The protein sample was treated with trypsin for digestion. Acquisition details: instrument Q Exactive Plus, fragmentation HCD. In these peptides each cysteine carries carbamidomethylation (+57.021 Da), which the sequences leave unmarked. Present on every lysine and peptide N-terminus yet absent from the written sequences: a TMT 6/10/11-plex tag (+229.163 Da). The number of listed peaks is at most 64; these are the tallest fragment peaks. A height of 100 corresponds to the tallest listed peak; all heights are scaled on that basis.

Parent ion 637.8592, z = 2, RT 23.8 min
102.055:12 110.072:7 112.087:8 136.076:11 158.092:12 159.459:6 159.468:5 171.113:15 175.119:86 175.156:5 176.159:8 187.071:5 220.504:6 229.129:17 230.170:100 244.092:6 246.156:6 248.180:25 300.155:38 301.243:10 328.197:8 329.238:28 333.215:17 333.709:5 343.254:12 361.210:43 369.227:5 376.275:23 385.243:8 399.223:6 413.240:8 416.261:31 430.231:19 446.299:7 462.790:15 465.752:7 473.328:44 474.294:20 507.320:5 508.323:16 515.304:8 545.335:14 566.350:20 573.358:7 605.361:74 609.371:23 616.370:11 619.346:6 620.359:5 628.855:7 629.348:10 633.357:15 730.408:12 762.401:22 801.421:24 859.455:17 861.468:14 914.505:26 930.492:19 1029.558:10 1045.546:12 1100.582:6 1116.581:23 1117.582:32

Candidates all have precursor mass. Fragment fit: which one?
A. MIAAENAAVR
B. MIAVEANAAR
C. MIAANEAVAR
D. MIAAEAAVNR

The answer is C.

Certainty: almost certain
Peak annotations:
- y1 +R, 175.119
- y2 +A, 246.156
- y4 +AV, 416.261
- y8, 801.421
- y9 +I, 914.505
- b1 +M, 361.210
- b2 +I, 474.294
- b3 +A, 545.335
- b4 +A, 616.370
- b5 +N, 730.408
- b6 +E, 859.455
- b7 +A, 930.492
- b8 +V, 1029.558
- y1-NH3, 158.092
- y2-NH3, 229.129
- y3-NH3, 328.197
- a1, 333.215
- a2, 446.299
- prec-H2O++, 628.855
- prec-NH3++, 629.348
- EAV internal, 300.155
- E immonium, 102.055
- R-NH3 immonium, 112.087
- whole tag, 230.170